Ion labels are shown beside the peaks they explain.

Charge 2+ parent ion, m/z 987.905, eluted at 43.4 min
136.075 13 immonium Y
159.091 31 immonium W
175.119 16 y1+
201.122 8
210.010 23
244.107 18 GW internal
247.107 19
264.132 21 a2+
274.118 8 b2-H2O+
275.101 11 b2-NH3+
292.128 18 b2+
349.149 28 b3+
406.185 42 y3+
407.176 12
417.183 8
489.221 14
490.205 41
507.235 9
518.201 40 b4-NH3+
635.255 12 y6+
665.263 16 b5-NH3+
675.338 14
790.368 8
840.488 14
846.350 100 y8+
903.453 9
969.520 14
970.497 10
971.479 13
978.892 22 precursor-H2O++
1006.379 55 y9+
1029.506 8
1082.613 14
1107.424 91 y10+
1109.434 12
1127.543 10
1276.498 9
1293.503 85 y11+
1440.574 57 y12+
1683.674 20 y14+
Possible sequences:
1. QYGWFWTC(cam)PNGGDAC(cam)R [confident, 99%]
PTMs: carbamidomethylation on C8 and carbamidomethylation on C15; Formula: C87H115N25O25S2; Calculated monoisotopic mass: 1973.7937 Da; Cleavages seen: 10 of 15; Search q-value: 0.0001; Neutral mass: 1973.795 Da

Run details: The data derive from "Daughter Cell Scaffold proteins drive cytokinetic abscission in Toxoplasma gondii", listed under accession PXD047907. The sample was sourced from Toxoplasma gondii GT1. Experimental condition: material: tachyzoites. Proteins were cut into peptides with trypsin. Tandem mass spectra were obtained on Q Exactive.